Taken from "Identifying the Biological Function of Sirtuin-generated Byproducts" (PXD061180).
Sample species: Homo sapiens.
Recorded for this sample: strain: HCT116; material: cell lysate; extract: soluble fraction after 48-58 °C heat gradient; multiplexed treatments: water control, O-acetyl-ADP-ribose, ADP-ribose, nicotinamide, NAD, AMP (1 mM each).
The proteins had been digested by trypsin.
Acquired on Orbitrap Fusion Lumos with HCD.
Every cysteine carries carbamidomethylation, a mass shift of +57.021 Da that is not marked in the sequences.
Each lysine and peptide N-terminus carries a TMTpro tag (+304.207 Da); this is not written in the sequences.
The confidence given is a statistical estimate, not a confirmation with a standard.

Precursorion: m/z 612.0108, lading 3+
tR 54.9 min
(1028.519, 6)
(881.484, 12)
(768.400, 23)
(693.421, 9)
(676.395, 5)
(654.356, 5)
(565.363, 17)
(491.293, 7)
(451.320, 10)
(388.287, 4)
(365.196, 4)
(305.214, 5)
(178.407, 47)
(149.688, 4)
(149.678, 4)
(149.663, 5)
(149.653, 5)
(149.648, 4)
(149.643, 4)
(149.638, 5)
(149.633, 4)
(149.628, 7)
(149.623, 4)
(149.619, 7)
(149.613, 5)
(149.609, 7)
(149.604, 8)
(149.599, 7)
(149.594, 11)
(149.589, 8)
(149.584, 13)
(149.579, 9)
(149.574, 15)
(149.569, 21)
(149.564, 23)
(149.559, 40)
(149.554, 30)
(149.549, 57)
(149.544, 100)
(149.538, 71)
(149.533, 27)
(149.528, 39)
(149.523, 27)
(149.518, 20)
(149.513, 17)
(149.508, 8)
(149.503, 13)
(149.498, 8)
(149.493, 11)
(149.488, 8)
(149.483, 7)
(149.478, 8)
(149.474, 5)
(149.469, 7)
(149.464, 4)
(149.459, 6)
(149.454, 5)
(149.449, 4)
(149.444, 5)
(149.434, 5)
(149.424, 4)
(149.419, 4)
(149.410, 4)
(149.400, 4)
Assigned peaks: y1 at 451.320, y2 at 565.363, y3 at 693.421, b1 at 491.293, b2 at 654.356, b3 at 768.400, b4 at 881.484, b5 at 1028.519, y3-17 at 676.395, whole tag at 305.214
Peptide call: WYNLM(+15.99)IQNK (very likely, 90%)
Mods: oxidation on M5; Formula: C72[13C]14H134N16[15N]4O21S; Calculated mass: 1833.0104 Da; Precursor mass error: +0.1 ppm; Intensity explained: 11%; Backbone bonds with an ion: 8 of 8; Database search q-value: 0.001; Protein match: Succinate-semialdehyde dehydrogenase, mitochondrial (ALDH5A1, P51649); Order not shown by the fragments: none